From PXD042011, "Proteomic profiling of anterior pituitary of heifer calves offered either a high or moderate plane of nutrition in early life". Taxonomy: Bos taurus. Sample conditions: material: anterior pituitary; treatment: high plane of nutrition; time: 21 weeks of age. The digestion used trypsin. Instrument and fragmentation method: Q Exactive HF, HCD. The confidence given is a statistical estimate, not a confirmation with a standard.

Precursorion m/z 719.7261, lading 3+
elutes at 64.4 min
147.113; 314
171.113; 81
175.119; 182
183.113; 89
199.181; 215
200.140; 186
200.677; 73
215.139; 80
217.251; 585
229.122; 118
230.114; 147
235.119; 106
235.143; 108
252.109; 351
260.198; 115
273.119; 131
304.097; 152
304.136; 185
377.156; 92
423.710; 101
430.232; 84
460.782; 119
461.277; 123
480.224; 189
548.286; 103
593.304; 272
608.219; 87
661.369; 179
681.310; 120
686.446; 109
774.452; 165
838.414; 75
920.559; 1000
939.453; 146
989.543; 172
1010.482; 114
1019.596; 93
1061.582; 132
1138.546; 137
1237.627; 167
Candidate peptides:
* HNIDISTTQQVPHIEALLK (confidence 99%)
Chemical formula: C95H157N27O30
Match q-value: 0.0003
Taxon: Bos taurus
Precursor neutral mass: 2156.156 Da
Order taken from the database: H1-N2, I3-D4, S6-Q9, P12-H13, I14-L17
What each peak is: y1 (147.113), int. TQ (230.114), int. PH (235.119), b2 (252.109), y2 (260.198), y8++ (460.782), b4 (480.224), int. PHIEA (548.286), b5 (593.304), int. PHIEAL (661.369), y6 (686.446), y8 (920.559), b9 (1010.482), b10 (1138.546), b11 (1237.627)